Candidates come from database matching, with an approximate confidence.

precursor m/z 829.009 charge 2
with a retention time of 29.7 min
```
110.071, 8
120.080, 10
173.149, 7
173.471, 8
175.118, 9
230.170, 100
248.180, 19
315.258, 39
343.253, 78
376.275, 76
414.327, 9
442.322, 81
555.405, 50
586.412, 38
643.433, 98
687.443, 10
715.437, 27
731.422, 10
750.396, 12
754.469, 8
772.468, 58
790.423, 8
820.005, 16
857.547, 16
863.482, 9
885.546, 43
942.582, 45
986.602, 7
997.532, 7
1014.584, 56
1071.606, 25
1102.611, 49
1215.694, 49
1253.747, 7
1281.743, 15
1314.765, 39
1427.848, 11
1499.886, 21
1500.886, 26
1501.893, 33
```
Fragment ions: 376.275 [y1 +K[+229.1629]]; 586.412 [y3 +PI]; 643.433 [y4 +G]; 942.582 [y7 +GLE]; 1102.611 [y8 +C[+57.0215]]; 1215.694 [y9 +L]; 1314.765 [y10 +V]; 343.253 [b1 +[+229.1629]-I]; 442.322 [b2 +V]; 555.405 [b3 +L]; 715.437 [b4 +C[+57.0215]]; 885.546 [b6 +GL]; 1014.584 [b7 +E]; 1071.606 [b8 +G]; 1281.743 [b10 +PI]; 754.469 [y5-H2O]; 315.258 [a1]; 414.327 [a2]; 687.443 [a4]; 857.547 [a6]; 1253.747 [a10]; 820.005 [precursor-H2O^2]; 230.170 [intact tag]
Proposed peptide: [+229.1629]-IVLC[+57.0215]GLEGPIK[+229.1629] 99%
Modified residues: a TMT 6/10/11-plex tag on the N-terminus, carbamidomethylation on C4 and a TMT 6/10/11-plex tag on K11; Formula: C70[13C]8H135N15[15N]2O19S; Theoretical neutral mass: 1656.0050 Da; Cleavages seen: 8 of 10; Source protein: Eukaryotic translation initiation factor 5B (CTHT_0029840, G0S8G9); Residues: 780-790; Measured neutral mass: 1656.003 Da; Order taken from the database: G5-L6, P9-I10

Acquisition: Species of origin: Thermochaetoides thermophila. The sample: strain: CGMCC 3.17990; material: mycelium; medium: CCM medium; time: 3 days growth; temperature: 30, 50 and 55 °C mixed in one TMT set; fraction: 18. Proteins were subjected to digestion with trypsin. Spectra were acquired by HCD fragmentation; the instrument was Q Exactive Plus.